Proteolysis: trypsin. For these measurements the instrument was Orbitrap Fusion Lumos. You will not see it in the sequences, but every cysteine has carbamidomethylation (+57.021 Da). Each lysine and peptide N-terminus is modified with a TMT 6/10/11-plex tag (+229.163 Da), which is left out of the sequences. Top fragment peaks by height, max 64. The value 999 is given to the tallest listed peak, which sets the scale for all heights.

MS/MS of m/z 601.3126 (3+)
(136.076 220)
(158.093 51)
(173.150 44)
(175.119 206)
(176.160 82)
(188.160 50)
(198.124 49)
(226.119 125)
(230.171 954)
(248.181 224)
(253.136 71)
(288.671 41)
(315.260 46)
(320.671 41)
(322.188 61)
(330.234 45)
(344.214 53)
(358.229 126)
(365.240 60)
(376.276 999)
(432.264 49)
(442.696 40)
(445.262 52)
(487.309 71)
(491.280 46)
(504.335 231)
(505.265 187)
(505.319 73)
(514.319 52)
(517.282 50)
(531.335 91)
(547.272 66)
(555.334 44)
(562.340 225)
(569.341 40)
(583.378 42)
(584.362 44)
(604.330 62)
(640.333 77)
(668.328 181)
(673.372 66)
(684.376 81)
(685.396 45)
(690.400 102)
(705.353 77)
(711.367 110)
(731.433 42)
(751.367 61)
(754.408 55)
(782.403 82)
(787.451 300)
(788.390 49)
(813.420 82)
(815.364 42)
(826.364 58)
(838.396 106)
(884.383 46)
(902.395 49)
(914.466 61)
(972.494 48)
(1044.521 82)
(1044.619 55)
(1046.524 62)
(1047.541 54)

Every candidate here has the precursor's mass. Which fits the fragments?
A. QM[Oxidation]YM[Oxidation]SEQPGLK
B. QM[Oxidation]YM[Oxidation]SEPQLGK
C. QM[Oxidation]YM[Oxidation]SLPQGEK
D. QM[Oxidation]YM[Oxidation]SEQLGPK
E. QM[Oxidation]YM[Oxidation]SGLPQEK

Candidate C.

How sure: 0.99
Annotation:
imm. Y 136.076
tag ion 230.171
a1+ 330.234
b1+ 358.229
y1+ 376.276
y2-H2O+ 487.309
b2+ 505.265
y2+ 505.319
y3+ 562.340
b3-CH4SO+ 604.330
a3+ 640.333
b3+ 668.328
y4-NH3+ 673.372
y4+ 690.400
b4-CH4SO+ 751.367
y5+ 787.451
b4+ 815.364
b5-CH4SO+ 838.396
b5-H2O+ 884.383
b5+ 902.395